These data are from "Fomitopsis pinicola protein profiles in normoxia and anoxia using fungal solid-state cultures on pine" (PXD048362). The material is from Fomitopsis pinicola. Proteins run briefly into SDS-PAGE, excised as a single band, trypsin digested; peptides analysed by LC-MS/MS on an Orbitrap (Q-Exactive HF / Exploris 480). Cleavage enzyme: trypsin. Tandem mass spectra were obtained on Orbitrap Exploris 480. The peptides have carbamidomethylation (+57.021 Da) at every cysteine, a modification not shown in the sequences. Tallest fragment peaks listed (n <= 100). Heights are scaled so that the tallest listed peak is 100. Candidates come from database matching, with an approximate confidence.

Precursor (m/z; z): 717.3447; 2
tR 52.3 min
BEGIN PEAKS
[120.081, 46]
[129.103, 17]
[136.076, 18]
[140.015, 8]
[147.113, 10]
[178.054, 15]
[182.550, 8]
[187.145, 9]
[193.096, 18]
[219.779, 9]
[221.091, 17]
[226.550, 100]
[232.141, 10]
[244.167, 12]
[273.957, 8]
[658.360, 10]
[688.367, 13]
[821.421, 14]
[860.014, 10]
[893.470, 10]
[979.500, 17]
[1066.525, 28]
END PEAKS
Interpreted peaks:
232.141  y2 +GR
658.360  y6
821.421  y7 +Y
979.500  y9 +GT
1066.525  y10 +S
221.091  b2 +GY
193.096  a2
120.081  F immonium
136.076  Y immonium
Proposed peptides:
- GYFSGTYNAIQGR 99%
Precursor error: +0.9 ppm
Intensity explained: 44%
Cleavages seen: 6 of 12
Neutral mass: 1432.675 Da